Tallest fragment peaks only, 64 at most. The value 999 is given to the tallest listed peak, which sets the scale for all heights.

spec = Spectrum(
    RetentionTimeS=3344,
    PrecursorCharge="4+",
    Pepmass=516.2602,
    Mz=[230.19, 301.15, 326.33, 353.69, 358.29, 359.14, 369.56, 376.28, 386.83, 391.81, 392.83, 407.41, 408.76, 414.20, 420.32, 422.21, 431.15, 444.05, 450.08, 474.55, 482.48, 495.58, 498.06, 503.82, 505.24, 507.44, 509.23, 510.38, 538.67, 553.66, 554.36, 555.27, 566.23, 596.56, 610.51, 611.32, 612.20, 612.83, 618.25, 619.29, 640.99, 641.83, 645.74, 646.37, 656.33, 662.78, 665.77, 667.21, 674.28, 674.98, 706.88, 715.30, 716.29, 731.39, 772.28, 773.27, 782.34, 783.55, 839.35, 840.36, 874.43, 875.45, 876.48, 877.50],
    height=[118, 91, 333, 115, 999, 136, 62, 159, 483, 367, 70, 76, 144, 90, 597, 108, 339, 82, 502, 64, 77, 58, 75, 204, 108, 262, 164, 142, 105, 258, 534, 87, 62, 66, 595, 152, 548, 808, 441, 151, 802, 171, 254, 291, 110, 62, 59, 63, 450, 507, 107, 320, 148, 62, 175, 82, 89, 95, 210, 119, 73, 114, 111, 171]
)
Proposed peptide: [TMT6plex]-GPP[Oxidation]GPMGPP[Oxidation]GLAGPP[Oxidation]GESGR
Assignment confidence: favoured
Measured neutral mass: 2061.012 Da
Assignments: 301.15 y3-H2O, 358.29 y7^2, 386.83 y8^2, 422.21 y9^2, 505.24 y5, 507.44 y11^2, 553.66 b10^2, 610.51 b11^2, 612.20 y13^2, 618.25 y6, 619.29 y6+i, 640.99 y14^2, 645.74 b12^2, 674.28 b13^2, 715.30 y7, 716.29 y7+i, 772.28 y8, 773.27 y8+i, 782.34 b6, 783.55 y17^2, 839.35 b7, 840.36 b7+i

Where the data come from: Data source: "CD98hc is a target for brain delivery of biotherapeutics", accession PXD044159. This sample is of Homo sapiens origin. Protease for the digest: trypsin. Mass spectrometer: Orbitrap Fusion. Fragmentation method: CID. Fragments were measured at unit resolution, so match them within 0.5 m/z.